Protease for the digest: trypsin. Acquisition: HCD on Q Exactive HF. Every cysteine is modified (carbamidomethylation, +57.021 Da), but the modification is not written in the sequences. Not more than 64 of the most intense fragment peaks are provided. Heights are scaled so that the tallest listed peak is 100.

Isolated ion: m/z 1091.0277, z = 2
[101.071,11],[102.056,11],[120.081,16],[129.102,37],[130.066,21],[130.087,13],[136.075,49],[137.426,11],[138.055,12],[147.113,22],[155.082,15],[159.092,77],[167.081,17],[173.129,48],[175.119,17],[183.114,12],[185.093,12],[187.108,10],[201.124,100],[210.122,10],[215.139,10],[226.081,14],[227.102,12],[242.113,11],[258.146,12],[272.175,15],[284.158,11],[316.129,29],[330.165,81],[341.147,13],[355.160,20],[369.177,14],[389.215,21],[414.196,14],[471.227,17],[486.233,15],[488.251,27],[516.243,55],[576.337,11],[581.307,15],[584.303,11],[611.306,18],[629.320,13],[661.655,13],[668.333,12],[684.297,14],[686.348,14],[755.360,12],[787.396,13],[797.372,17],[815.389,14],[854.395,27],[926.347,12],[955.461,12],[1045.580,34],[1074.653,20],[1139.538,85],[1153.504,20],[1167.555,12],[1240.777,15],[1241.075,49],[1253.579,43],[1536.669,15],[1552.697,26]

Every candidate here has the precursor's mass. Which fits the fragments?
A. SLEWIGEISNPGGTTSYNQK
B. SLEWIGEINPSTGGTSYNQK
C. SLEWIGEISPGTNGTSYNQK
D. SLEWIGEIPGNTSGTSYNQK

B fits best. Looking at matched b and y ions, we get 11 for A, 14 for B, 11 for C and 11 for D.

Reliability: 99%
Fragment matches:
101.071 → immonium Q
102.056 → immonium E
129.102 → y1-H2O
130.087 → y1-NH3
136.075 → immonium Y
147.113 → y1
159.092 → immonium W
167.081 → PS-H2O internal
173.129 → a2
183.114 → b2-H2O
185.093 → PS internal
201.124 → b2
258.146 → y2-NH3
316.129 → EW internal
330.165 → b3
389.215 → y3
414.196 → GEIN internal
486.233 → EWIG internal
488.251 → a4
516.243 → b4
629.320 → b5
668.333 → b6-H2O
686.348 → b6
787.396 → a7
797.372 → y7
815.389 → b7
854.395 → y8
955.461 → y9
1139.538 → y11
1253.579 → y12
1552.697 → y15